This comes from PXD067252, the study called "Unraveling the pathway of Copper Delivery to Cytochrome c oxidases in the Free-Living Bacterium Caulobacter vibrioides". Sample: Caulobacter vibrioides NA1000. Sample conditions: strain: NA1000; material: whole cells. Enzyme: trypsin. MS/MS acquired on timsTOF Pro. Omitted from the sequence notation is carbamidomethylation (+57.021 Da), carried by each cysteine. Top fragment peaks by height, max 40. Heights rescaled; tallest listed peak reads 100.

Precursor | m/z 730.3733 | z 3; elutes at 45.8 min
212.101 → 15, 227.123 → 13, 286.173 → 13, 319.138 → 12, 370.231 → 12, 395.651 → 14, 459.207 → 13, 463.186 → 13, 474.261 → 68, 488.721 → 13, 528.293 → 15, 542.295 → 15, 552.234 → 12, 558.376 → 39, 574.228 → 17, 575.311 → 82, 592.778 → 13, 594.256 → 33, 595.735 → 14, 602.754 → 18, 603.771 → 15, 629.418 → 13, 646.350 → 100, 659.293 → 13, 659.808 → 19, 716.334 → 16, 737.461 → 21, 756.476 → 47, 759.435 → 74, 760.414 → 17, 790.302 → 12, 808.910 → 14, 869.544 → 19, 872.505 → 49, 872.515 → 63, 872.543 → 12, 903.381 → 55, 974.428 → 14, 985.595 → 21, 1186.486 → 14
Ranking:
#1 TDSGQDWIAETIIIATGAQAK (prob. 90%)
Mods: none; Elemental formula: C95H153N25O34; Calculated monoisotopic mass: 2188.1012 Da; Mass error: -1.4 ppm; Cleavages seen: 9 of 20; Protein's organism: Caulobacter vibrioides; Neutral mass: 2188.098 Da; Stretches of unproven order: T1-W7, E10-T11, G17-K21
Ions assigned:
ion	m/z
internal IAT	286.173
y5	474.261
y6	575.311
y7	646.350
y8	759.435
b7	790.302
y9	872.515
b8	903.381
b9	974.428
y10	985.595
b11-H2O	1186.486